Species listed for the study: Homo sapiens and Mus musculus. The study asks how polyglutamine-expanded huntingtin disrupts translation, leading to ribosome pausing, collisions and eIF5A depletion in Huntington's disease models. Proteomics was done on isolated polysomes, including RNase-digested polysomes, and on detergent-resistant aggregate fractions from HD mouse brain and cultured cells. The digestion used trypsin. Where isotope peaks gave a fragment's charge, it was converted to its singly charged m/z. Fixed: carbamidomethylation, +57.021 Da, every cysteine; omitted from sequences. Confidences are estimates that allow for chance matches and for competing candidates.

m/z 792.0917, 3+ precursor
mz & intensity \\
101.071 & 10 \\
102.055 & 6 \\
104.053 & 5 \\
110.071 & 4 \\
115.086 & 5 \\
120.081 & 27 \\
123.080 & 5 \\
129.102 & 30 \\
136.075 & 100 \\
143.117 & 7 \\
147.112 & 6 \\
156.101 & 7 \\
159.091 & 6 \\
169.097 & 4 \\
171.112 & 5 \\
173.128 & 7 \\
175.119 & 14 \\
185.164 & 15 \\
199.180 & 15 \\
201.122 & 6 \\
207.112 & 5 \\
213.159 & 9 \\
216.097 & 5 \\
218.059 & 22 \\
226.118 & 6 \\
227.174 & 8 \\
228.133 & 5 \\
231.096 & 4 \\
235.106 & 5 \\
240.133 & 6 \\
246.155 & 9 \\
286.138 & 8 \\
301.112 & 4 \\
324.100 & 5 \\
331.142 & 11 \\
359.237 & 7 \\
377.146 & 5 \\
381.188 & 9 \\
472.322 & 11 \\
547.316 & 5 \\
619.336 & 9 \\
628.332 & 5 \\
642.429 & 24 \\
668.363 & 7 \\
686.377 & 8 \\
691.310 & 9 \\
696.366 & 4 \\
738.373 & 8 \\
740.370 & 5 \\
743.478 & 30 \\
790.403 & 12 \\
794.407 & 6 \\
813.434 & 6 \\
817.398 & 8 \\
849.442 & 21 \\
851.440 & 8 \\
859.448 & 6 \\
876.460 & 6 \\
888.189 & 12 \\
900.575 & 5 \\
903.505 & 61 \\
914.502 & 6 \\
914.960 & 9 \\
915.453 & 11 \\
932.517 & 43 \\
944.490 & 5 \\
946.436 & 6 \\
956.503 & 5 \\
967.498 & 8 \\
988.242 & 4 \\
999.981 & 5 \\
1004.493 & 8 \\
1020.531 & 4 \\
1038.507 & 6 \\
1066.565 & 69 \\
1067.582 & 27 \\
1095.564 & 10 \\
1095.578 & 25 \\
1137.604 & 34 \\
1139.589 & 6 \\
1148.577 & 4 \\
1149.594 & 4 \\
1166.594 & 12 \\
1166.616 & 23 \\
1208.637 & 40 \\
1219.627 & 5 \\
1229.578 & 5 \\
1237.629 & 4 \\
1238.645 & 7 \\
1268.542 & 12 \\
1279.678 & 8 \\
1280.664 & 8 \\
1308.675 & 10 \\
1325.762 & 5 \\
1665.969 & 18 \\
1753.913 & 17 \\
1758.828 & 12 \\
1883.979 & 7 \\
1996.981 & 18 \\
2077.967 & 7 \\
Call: YGVKVGLTNYAAAYCTGLLLAR
Estimated probability: 99%
Formula: C108H172N28O30S
Calculated mass: 2373.2515 Da
Precursor mass error: +0.8 ppm
Cleavages seen: 13 of 21
Measured neutral mass: 2373.253 Da
Labelled peaks:
imm(Y) 136.08
int GL-CO 143.12
int GL 171.11
y_1 175.12
int LL-CO 199.18
int YA-CO 207.11
int TN 216.10
int LL 227.17
int YA 235.11
y_2 246.16
int YC 324.10
y_3 359.24
y_4 472.32
b_5 547.32
b_12++ 619.34
y_6 642.43
y_7 743.48
y_8 903.51
b_9-H2O 914.50
b_9 932.52
y_9 1066.57
a_10 1067.58
b_10 1095.58
y_10 1137.60
b_11-NH3 1149.59
b_11 1166.62
y_11 1208.64
y_12 1279.68
b_13 1308.68